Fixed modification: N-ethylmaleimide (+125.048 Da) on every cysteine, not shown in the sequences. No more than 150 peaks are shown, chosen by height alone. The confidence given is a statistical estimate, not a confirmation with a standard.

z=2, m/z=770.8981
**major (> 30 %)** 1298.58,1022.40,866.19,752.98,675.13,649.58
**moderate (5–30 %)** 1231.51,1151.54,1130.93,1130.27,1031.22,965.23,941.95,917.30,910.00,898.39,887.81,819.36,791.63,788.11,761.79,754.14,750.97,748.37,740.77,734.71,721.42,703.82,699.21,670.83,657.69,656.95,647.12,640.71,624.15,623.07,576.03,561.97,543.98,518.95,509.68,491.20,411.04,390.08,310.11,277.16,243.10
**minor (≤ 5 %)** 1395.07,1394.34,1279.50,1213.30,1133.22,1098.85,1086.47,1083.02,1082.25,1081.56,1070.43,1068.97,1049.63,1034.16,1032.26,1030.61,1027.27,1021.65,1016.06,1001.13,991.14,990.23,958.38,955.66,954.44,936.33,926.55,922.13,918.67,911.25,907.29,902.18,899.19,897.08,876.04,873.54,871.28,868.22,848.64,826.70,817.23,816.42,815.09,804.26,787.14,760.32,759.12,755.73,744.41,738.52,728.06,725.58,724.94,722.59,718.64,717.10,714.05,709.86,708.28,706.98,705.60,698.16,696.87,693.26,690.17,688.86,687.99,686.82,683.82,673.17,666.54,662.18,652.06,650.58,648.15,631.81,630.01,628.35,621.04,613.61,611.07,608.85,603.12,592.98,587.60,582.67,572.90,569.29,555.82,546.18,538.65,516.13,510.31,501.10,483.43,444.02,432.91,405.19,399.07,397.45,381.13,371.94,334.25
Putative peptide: IEFEGVIENVTYK (0.99)
Modifications: none | Formula: C71H109N15O23 | Mass error: -0.3 ppm | Matched intensity: 56% | Bond coverage: 9 of 12 | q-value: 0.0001 | Measured neutral mass: 1539.782 Da | Order not shown by the fragments: I1-E2, N9-V10, Y12-K13
Fragment assignments: 243.10 = b2+, 310.11 = y2+, 371.94 = b3-H2O+, 390.08 = b3+, 411.04 = y3+, 501.10 = b4-H2O+, 518.95 = b4+, 576.03 = b5+, 624.15 = y5+, 640.71 = y11-H2O++, 647.12 = a6+, 649.58 = y11++, 675.13 = b6+, 752.98 = y6+, 754.14 = y6+ 13C, 761.79 = p-H2O++, 788.11 = b7+, 866.19 = y7+, 917.30 = b8+, 965.23 = y8+, 1022.40 = y9+, 1130.27 = b10+, 1151.54 = y10+, 1231.51 = b11+, 1298.58 = y11+

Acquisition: The protein sample was treated with trypsin for digestion. The fragmentation method was CID, and the measurements were made on Orbitrap Fusion Lumos. Low-resolution MS/MS; allow 0.5 m/z on fragment masses.